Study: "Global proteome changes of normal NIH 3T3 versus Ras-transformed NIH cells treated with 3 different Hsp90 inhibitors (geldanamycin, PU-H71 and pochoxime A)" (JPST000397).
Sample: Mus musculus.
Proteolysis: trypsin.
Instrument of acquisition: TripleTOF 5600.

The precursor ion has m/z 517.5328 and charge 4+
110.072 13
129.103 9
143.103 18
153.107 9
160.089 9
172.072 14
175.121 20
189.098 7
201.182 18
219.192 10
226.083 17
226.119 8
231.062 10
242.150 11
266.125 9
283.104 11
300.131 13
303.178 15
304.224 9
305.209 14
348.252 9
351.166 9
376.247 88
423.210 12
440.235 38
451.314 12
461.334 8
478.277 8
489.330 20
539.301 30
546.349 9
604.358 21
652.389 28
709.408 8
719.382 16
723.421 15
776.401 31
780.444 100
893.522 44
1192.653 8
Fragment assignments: 175.121 = y1 | 303.178 = y2 | 440.235 = y3 | 539.301 = y4 | 652.389 = y5 | 723.421 = y6 | 780.444 = y7 | 893.522 = y8 | 1192.653 = y11 | 376.247 = b1 | 489.330 = b2 | 604.358 = b3 | 719.382 = b4 | 776.401 = b5 | 423.210 = y3-NH3 | 348.252 = a1 | 461.334 = a2 | 172.072 = internal GN | 231.062 = internal DD | 242.150 = internal QL | 266.125 = internal HQ | 300.131 = internal GNQ | 478.277 = internal LVHQ | 110.072 = immonium H | 305.209 = whole tag
Best candidate: [iTRAQ8plex]-ALDDGVGNQLGALVHQR
Posterior probability: 0.99
Mass error: -7.5 ppm | Species: Mus musculus | Precursor neutral mass: 2066.102 Da